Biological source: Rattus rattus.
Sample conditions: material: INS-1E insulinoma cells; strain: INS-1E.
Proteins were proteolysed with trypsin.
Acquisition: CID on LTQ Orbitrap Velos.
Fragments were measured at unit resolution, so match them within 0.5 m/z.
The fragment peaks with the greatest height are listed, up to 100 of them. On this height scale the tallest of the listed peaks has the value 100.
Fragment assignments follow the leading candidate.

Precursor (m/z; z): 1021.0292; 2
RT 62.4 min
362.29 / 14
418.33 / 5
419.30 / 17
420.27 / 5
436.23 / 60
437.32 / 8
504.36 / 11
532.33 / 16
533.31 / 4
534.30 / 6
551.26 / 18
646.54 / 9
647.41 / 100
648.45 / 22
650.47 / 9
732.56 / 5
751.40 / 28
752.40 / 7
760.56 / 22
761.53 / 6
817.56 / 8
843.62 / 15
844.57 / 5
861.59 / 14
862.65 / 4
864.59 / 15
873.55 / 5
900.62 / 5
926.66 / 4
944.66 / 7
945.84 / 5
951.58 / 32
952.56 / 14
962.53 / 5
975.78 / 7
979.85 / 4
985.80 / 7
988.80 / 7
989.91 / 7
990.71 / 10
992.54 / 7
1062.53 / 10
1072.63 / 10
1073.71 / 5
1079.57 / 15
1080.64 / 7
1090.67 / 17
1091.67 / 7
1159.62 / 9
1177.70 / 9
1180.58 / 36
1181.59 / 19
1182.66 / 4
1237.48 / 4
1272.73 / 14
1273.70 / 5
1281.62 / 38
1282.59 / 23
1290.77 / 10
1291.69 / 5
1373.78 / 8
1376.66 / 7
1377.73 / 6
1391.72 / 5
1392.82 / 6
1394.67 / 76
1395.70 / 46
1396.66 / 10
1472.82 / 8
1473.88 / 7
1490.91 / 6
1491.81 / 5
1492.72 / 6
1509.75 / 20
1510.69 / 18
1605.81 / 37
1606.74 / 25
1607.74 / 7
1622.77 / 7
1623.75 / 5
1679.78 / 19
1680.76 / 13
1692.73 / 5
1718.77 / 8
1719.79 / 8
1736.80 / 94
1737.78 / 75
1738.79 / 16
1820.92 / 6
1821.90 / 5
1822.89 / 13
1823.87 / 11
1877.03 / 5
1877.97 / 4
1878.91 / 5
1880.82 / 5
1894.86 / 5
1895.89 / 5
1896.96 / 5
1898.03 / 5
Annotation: 647.41 (b4), 1394.67 (y12), 436.23 (y3), 1395.70 (y12 M+1), 1281.62 (y11), 1605.81 (b13), 1180.58 (y10), 951.58 (y8), 751.40 (y6), 1606.74 (b13 M+1), 1282.59 (y11 M+1), 760.56 (b5), 648.45 (b4 M+1), 1509.75 (y13), 1181.59 (y10 M+1), 1679.78 (y15), 551.26 (y4), 1510.69 (y13 M+1), 1090.67 (b8), 419.30 (b2), 532.33 (b3), 843.62 (b6-H2O), 1079.57 (y9), 864.59 (y7), 952.56 (y8 M+1), 362.29 (b1), 1272.73 (b10-H2O), 861.59 (b6), 1680.76 (y15 M+1), 504.36 (a3), 1062.53 (y9-NH3), 1290.77 (b10), 1072.63 (b8-H2O), 1177.70 (b9), 1159.62 (b9-H2O), 650.47 (y5), 1373.78 (b11-H2O), 1472.82 (b12-H2O), 437.32 (y3 M+1), 1376.66 (y12-H2O), 1622.77 (y14), 1080.64 (y9 M+1), 944.66 (b7-H2O), 1091.67 (b8 M+1), 752.40 (y6 M+1), 1492.72 (y13-NH3), 534.30 (y4-NH3), 1490.91 (b12), 761.53 (b5 M+1), 844.57 (b6-H2O M+1), 732.56 (a5), 420.27 (b2 M+1), 1623.75 (y14 M+1), 962.53 (b7), 1291.69 (b10 M+1), 945.84 (b7-H2O M+1), 1391.72 (b11), 862.65 (b6 M+1)
Putative IDs:
  (itraq8)-GGLDLTTQSLTVDTC(cam)R, 99%
Elemental formula: C77[13C]7H145N24[15N]O31S
Precursor mass error: -1.3 ppm
Matched intensity: 70%
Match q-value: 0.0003
Measured neutral mass: 2040.044 Da
Residues the ladder does not order: T14-R16